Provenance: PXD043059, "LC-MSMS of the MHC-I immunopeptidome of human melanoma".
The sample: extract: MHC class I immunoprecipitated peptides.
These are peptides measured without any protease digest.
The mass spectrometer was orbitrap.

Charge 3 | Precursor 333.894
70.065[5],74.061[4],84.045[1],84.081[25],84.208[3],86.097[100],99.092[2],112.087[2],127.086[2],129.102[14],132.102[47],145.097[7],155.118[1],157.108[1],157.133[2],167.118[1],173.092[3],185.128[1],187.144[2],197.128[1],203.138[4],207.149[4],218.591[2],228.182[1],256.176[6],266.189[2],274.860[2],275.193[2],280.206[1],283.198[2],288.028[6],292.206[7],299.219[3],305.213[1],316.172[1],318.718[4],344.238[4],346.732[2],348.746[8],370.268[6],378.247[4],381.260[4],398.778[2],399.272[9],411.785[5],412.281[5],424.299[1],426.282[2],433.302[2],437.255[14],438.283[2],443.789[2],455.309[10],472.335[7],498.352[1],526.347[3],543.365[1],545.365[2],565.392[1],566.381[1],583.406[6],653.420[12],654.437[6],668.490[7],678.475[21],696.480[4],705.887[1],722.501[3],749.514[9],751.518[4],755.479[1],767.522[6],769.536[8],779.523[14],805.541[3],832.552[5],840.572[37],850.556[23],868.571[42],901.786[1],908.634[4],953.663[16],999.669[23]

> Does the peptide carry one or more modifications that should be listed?
No, none to report.

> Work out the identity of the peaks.
  132.102 y1
  203.138 y2
  545.365 y5
  256.176 b2
  455.309 b4
  583.406 b5
  292.206 b5^2+
  696.480 b6
  348.746 b6^2+
  399.272 b7^2+
  868.571 b8
  185.128 y2-H2O
  438.283 b4-NH3
  565.392 b5-H2O
  566.381 b5-NH3
  283.198 b5-H2O^2+
  678.475 b6-H2O
  779.523 b7-H2O
  850.556 b8-H2O
  228.182 a2
  299.219 a3
  668.490 a6
  840.572 a8
  999.669 p
  145.097 int(TA-CO)
  173.092 int(TA)
  74.061 immonium T
  84.081 immonium K-NH3
  86.097 immonium L/I
  112.087 immonium R-NH3

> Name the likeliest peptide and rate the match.
RVAKKLTAL
Assignment confidence: 99%